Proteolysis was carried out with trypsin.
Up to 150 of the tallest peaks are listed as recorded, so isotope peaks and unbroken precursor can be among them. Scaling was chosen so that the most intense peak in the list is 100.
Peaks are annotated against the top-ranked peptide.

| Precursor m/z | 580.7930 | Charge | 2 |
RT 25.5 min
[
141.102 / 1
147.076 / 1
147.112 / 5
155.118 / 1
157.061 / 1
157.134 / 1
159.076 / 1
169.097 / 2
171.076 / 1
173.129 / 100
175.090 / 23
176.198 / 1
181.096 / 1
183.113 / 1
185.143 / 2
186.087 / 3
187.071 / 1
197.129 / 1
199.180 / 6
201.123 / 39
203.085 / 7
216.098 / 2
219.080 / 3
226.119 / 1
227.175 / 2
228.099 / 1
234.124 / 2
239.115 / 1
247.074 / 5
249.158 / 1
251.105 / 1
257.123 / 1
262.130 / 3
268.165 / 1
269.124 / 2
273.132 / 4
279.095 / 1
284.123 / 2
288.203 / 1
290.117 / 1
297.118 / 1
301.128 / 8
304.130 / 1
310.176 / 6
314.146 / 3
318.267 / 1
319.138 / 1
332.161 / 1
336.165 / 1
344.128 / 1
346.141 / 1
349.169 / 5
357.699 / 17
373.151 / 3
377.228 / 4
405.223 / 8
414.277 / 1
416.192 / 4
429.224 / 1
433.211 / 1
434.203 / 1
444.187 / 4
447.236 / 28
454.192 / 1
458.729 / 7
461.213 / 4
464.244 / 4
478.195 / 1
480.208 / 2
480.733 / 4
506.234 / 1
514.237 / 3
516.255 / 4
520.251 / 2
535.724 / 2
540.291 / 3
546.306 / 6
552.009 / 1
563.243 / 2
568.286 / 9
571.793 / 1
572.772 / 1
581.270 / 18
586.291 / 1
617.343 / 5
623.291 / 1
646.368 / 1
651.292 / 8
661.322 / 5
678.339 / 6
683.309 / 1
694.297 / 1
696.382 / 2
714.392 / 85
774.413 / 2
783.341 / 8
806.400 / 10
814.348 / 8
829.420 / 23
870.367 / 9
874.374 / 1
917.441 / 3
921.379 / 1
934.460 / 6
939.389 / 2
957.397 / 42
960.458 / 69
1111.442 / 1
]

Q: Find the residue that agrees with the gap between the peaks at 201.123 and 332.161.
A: That is a gap of 131.038, so it matches methionine (M) (residue mass 131.040).

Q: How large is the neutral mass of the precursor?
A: The neutral mass is 1159.571 Da, from (m/z − 1.00728) × 2.

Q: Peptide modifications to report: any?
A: No, none.

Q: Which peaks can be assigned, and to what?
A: 173.129 a2, 714.392 y6, 960.458 y8, 201.123 b2, 447.236 y3, 829.420 y7, 357.699 y6^2, 568.286 PAVHY internal, 301.128 HY internal, 405.223 PAVH internal, 546.306 y4, 310.176 y2, 147.112 y1, 617.343 y5, 247.074 MD internal, 480.733 y8^2, 273.132 HY-28 internal, 219.080 MD-28 internal, 169.097 PA internal, 284.123 DPA internal, 429.224 y3-18, 268.165 PAV internal, 332.161 b3, 183.113 b2-18, 346.141 VMD internal, 344.128 MDP internal, 141.102 PA-28 internal

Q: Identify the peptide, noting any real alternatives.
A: TVMDPAVHYK [near certain]

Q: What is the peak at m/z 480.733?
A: What appears at m/z 480.733 is y8^2, namely the last 8 residues (MDPAVHYK), charge 2+.